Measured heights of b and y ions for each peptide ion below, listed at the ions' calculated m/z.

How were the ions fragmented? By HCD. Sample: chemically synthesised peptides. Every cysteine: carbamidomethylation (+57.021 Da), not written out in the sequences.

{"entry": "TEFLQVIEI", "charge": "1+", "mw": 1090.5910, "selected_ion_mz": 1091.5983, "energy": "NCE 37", "ions": [[231.098, 100, "b2"], [378.166, 78, "b3"], [491.250, 12, "b4"], [718.377, 4, "b6"]]}

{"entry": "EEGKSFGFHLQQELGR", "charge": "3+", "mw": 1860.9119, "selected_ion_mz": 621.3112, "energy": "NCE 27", "ions": [[175.119, 5, "y1"], [232.140, 5, "y2"], [259.092, 11, "b2"], [316.114, 1, "b3"], [345.224, 10, "y3"], [365.696, 2, "y6++"], [422.238, 5, "y7++"], [444.209, 2, "b4"], [474.267, 9, "y4"], [490.767, 18, "y8++"], [510.233, 18, "b9++"], [531.241, 3, "b5"], [564.301, 5, "y9++"], [566.775, 7, "b10++"], [592.812, 23, "y10++"], [602.326, 26, "y5"], [630.804, 7, "b11++"], [666.346, 29, "y11++"], [694.833, 1, "b12++"], [709.862, 100, "y12++"], [730.384, 42, "y6"], [759.355, 2, "b13++"], [773.910, 8, "y13++"], [802.421, 52, "y14++"], [815.897, 1, "b14++"], [843.468, 31, "y7"], [844.407, 2, "b15++"], [866.942, 3, "y15++"], [882.399, 4, "b8"], [980.527, 4, "y8"], [1019.458, 3, "b9"], [1132.542, 1, "b10"], [1184.617, 1, "y10"], [1331.686, 1, "y11"], [1418.718, 1, "y12"]]}

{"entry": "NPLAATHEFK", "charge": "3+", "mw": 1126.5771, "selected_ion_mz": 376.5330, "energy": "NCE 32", "ions": [[147.113, 100, "y1"], [280.645, 31, "y4++"], [294.181, 52, "y2"], [331.169, 51, "y5++"], [366.687, 63, "y6++"], [402.206, 82, "y7++"], [423.224, 21, "y3"], [560.283, 36, "y4"], [661.330, 42, "y5"], [732.367, 49, "y6"], [803.405, 37, "y7"]]}

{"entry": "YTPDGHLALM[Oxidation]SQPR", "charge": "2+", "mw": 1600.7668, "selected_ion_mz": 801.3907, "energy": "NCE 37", "ions": [[175.119, 18, "y1"], [265.118, 14, "b2"], [272.172, 49, "y2"], [400.230, 20, "y3"], [487.262, 45, "y4"], [534.785, 11, "y9++"], [563.295, 24, "y10++"], [620.809, 4, "y11++"], [634.298, 22, "y5"], [669.335, 32, "y12++"], [719.859, 4, "y13++"], [747.382, 35, "y6"], [784.362, 4, "b7"], [818.419, 100, "y7"], [855.400, 3, "b8"], [931.503, 65, "y8"], [1068.562, 9, "y9"], [1125.583, 12, "y10"], [1240.610, 9, "y11"], [1337.663, 17, "y12"]]}

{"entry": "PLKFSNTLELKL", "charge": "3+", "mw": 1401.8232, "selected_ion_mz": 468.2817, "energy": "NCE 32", "ions": [[132.102, 38, "y1"], [187.144, 20, "y3++"], [211.144, 24, "b2"], [260.197, 100, "y2"], [308.207, 6, "y5++"], [339.239, 24, "b3"], [373.281, 50, "y3"], [394.719, 11, "b7++"], [451.261, 9, "b8++"], [486.307, 13, "b4"], [502.324, 62, "y4"], [515.782, 14, "b9++"], [572.324, 4, "b10++"], [573.340, 22, "b5"], [596.850, 17, "y10++"], [615.408, 50, "y5"], [636.372, 5, "b11++"], [653.392, 9, "y11++"], [687.382, 15, "b6"], [716.455, 20, "y6"], [788.430, 38, "b7"], [901.514, 12, "b8"], [917.530, 9, "y8"], [1030.557, 25, "b9"], [1064.599, 20, "y9"], [1143.641, 4, "b10"]]}

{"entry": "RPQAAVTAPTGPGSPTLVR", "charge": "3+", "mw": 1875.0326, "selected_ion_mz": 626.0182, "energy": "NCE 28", "ions": [[175.119, 4, "y1"], [262.651, 1, "b5++"], [274.187, 1, "y2"], [293.190, 3, "y5++"], [312.185, 1, "b6++"], [362.709, 6, "b7++"], [382.220, 1, "b3"], [387.271, 1, "y3"], [398.227, 6, "b8++"], [413.743, 30, "y8++"], [442.253, 10, "y9++"], [446.754, 1, "b9++"], [453.257, 2, "b4"], [492.777, 1, "y10++"], [524.294, 5, "b5"], [525.788, 2, "b11++"], [541.304, 48, "y11++"], [576.822, 5, "y12++"], [585.372, 29, "y5"], [602.825, 1, "b13++"], [623.362, 11, "b6"], [646.341, 1, "b14++"], [672.404, 7, "y6"], [724.410, 16, "b7"], [729.425, 11, "y7"], [795.447, 100, "b8"], [826.478, 52, "y8"], [883.500, 27, "y9"], [984.547, 14, "y10"], [993.548, 10, "b10"], [1050.569, 15, "b11"], [1081.600, 19, "y11"], [1291.675, 1, "b14"]]}

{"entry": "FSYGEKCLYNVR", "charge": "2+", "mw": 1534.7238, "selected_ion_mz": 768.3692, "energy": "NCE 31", "ions": [[175.119, 26, "y1"], [235.108, 12, "b2"], [388.230, 10, "y3"], [476.755, 11, "y7++"], [551.294, 34, "y4"], [569.787, 31, "y9++"], [584.235, 8, "b5"], [651.319, 100, "y10++"], [664.378, 22, "y5"], [694.835, 64, "y11++"], [824.408, 96, "y6"], [952.503, 65, "y7"], [1081.546, 11, "y8"], [1138.567, 63, "y9"], [1301.631, 12, "y10"]]}

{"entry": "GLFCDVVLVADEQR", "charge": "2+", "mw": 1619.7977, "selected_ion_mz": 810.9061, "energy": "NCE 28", "ions": [[171.113, 6, "b2"], [175.119, 5, "y1"], [303.178, 12, "y2"], [318.181, 14, "b3"], [432.220, 15, "y3"], [478.212, 3, "b4"], [547.247, 26, "y4"], [593.239, 11, "b5"], [618.284, 80, "y5"], [652.319, 2, "y11++"], [692.307, 23, "b6"], [717.353, 71, "y6"], [725.853, 3, "y12++"], [791.376, 24, "b7"], [830.437, 100, "y7"], [904.460, 13, "b8"], [929.505, 93, "y8"], [1003.528, 7, "b9"], [1028.573, 24, "y9"], [1074.565, 2, "b10"], [1143.600, 34, "y10"], [1303.631, 24, "y11"], [1450.699, 4, "y12"]]}